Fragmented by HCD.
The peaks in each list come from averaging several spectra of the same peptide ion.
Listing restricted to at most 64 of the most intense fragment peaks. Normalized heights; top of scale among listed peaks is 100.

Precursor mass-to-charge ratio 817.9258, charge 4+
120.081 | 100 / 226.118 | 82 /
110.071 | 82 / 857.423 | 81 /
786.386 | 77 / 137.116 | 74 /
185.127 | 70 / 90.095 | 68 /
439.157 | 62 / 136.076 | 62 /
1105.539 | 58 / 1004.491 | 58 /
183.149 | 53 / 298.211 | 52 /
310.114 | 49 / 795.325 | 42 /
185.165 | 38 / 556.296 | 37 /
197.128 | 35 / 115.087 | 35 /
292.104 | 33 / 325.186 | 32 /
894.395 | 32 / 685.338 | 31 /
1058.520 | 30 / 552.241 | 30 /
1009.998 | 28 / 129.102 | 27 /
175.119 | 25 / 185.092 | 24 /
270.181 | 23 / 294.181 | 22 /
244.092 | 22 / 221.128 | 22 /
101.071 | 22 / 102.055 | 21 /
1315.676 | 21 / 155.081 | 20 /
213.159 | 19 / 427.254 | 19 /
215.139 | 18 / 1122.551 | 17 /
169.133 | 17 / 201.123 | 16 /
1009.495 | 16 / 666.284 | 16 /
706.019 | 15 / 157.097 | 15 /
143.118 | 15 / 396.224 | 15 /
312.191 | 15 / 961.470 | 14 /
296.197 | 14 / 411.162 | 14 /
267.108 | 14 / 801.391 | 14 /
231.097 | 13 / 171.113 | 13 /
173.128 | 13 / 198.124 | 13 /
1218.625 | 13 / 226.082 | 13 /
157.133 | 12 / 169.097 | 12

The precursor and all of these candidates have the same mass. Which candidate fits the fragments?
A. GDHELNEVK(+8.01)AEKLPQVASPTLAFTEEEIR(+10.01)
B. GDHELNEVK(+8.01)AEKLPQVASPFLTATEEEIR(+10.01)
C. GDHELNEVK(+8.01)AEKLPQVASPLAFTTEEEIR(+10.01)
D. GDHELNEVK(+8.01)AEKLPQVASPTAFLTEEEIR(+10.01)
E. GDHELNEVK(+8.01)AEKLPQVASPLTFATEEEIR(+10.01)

Chosen: E (GDHELNEVK(+8.01)AEKLPQVASPLTFATEEEIR(+10.01)).

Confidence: very strong, 99%
Peak assignments: 101.071 immonium Q | 102.055 immonium E | 110.071 immonium H | 120.081 immonium F | 143.118 VA-CO internal | 157.097 SP-CO internal | 171.113 VA internal | 185.092 SP internal | 185.127 y1 | 197.128 LT-H2O internal | 198.124 PQ-CO internal | 215.139 LT internal | 226.082 NE-H2O internal | 226.118 PQ internal | 231.097 TE internal | 244.092 NE internal | 267.108 HE internal | 292.104 b3-H2O | 294.181 PLT-H2O internal | 298.211 y2 | 310.114 b3 | 312.191 PLT internal | 325.186 PQV internal | 396.224 PQVA internal | 411.162 a4 | 427.254 y3 | 439.157 b4 | 552.241 b5 | 556.296 y4 | 666.284 b6 | 685.338 y5 | 786.386 y6 | 795.325 b7 | 857.423 y7 | 894.395 b8 | 1004.491 y8 | 1105.539 y9 | 1218.625 y10 | 1315.676 y11